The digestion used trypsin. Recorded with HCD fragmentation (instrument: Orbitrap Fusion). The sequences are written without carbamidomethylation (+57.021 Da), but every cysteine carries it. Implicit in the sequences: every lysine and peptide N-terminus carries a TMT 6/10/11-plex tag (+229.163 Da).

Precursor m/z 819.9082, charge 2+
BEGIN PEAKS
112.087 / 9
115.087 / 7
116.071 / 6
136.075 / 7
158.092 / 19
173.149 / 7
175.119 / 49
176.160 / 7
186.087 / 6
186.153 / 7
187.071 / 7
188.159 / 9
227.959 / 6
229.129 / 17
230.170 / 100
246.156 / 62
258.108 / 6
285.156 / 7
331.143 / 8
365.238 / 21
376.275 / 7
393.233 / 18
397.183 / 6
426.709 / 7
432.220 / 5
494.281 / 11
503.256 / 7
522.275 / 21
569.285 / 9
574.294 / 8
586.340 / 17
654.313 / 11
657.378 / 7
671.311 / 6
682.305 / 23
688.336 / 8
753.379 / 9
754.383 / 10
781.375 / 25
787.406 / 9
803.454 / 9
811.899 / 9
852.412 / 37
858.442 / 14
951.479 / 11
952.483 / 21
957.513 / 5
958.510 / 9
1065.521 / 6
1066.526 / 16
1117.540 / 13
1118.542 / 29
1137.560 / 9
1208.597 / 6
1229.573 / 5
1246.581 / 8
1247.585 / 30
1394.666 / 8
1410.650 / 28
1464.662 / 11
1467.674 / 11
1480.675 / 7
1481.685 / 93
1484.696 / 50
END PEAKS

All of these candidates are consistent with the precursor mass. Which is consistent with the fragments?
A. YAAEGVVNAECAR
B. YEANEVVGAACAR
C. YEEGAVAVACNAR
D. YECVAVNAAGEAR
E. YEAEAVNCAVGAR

Answer D: YECVAVNAAGEAR.

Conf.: confident, 99%
Assignments: 112.087 [immonium R-NH3] | 136.075 [immonium Y] | 158.092 [y1-NH3+] | 175.119 [y1+] | 186.087 [int NA] | 187.071 [int GE] | 229.129 [y2-NH3+] | 230.170 [intact tag] | 246.156 [y2+] | 258.108 [int AGE] | 285.156 [int AVN] | 331.143 [int CVA] | 365.238 [a1+] | 393.233 [b1+] | 432.220 [y4+] | 494.281 [a2+] | 503.256 [y5+] | 522.275 [b2+] | 574.294 [y6+] | 654.313 [a3+] | 671.311 [y7-NH3+] | 682.305 [b3+] | 688.336 [y7+] | 753.379 [a4+] | 781.375 [b4+] | 787.406 [y8+] | 852.412 [b5+] | 858.442 [y9+] | 951.479 [b6+] | 957.513 [y10+] | 1065.521 [b7+] | 1117.540 [y11+] | 1118.542 [b8-H2O+] | 1246.581 [y12+] | 1247.585 [b10-NH3+]